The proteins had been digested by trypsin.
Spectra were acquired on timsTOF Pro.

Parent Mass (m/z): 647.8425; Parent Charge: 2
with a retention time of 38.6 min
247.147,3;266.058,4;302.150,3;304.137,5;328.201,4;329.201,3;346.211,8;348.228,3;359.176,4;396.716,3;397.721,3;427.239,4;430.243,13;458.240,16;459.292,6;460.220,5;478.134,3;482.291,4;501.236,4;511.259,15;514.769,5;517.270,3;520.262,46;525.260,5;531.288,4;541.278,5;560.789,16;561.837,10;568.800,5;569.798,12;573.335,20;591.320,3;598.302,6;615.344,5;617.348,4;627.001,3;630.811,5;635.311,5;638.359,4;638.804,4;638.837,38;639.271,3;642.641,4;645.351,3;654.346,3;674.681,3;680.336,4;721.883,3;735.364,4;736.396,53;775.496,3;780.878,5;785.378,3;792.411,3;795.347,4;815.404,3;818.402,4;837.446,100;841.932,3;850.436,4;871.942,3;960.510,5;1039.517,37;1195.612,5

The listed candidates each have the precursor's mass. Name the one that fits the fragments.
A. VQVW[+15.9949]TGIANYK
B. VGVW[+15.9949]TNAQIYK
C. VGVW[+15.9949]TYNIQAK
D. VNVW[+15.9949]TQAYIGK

Selected: C, VGVW[+15.9949]TYNIQAK. The matched b and y ions number 2 for A, 8 for B, 10 for C and 4 for D.

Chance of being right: 0.90
Peak labels: 346.21 [y3] | 459.29 [y4] | 573.34 [y5] | 736.40 [y6] | 837.45 [y7] | 1039.52 [y8] | 520.26 [y8++] | 569.80 [y9++] | 1195.61 [y10] | 458.24 [b4] | 511.26 [y8-H2O++] | 560.79 [y9-H2O++] | 541.28 [b5-H2O] | 430.24 [a4] | 638.84 [parent-H2O++] | 302.15 [int VW[+15.9949]] | 460.22 [int GVW[+15.9949]T]